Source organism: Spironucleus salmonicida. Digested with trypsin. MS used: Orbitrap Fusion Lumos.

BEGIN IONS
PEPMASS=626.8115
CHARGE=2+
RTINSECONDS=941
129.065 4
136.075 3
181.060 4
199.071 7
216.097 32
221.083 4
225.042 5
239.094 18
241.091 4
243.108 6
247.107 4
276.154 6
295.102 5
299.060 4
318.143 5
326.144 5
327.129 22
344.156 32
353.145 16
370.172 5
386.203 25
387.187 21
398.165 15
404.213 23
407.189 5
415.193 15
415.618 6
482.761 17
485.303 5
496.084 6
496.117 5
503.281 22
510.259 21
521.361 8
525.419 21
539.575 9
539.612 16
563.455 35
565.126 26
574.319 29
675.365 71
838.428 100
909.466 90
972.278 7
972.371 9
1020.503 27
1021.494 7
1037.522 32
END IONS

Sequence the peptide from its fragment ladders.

Precursor m/z = 626.8115, charge = 2+, neutral mass = 1251.608 Da.

y ions in order from the C-terminus, measured from water plus a proton (19.018):
y2 276.154: +257.136 = a mass that would fit A + W, or E + K, or R + T
y3 404.213: +128.059 = Q
y4 503.281: +99.068 = V
y5 574.319: +71.038 = A
y6 675.365: +101.046 = T
y7 838.428: +163.063 = Y
y8 909.466: +71.038 = A
y9 1037.522: +128.056 = Q
From the last y ion up to MH+: 215.09 = a mass that would fit N + T, or Q + S

b series (read from the N-terminus; start 1.007, a proton):
b2 216.097: +215.090 = a mass that would fit N + T, or Q + S
b3 344.156: +128.059 = Q
b4 415.193: +71.037 = A

These singly charged ions give only part of the sequence: [gap 215.090]QAYTAVQ[gap 257.136].

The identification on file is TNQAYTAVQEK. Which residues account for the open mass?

215.090: TN, 215.091 by calculation
257.136: EK, 257.138 by calculation
The whole peptide comes to 1251.610 Da, against 1251.608 measured.

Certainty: high
Annotation: 276.154: y2, 404.213: y3, 503.281: y4, 574.319: y5, 675.365: y6, 838.428: y7, 909.466: y8, 1037.522: y9, 216.097: b2, 344.156: b3, 415.193: b4, 386.203: y3-H2O, 387.187: y3-NH3, 1020.503: y9-NH3, 510.259: y9-H2O++, 199.071: b2-NH3, 326.144: b3-H2O, 327.129: b3-NH3, 398.165: b4-NH3, 243.108: NQ internal, 407.189: AYTA internal, 136.075: Imm-Y